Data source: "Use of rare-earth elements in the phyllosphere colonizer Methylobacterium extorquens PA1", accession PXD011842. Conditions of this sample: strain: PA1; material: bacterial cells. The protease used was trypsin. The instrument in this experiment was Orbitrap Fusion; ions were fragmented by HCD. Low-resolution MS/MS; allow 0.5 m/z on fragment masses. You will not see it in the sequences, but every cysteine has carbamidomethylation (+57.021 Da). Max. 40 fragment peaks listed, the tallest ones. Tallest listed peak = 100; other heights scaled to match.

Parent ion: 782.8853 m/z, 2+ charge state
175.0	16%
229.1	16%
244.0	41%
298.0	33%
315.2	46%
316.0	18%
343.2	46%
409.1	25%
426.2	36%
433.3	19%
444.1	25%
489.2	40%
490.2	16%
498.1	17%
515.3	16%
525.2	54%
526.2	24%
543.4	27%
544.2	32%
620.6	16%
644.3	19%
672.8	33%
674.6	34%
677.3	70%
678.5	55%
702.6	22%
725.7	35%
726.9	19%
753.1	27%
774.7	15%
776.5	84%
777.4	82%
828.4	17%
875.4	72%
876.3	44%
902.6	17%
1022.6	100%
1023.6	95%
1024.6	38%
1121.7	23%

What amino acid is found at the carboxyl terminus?
Arginine, written R.

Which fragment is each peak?
175.0: y1; 489.2: y5; 677.3: y7; 776.5: y8; 875.4: y9; 1022.6: y10; 1121.7: y11; 444.1: b4; 543.4: b5; 229.1: y2-NH3; 298.0: b3-H2O; 426.2: b4-H2O; 525.2: b5-H2O; 515.3: a5; 774.7: precursor-NH3++; 490.2: y5 isotope; 876.3: y9 isotope

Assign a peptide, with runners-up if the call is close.
EADQVFVVSTGEGAR 0.99

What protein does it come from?
UspA domain-containing protein (TK0001_4715, A0A2N9AVN2), residues 177 to 191; number of other genes with the same peptide: 1.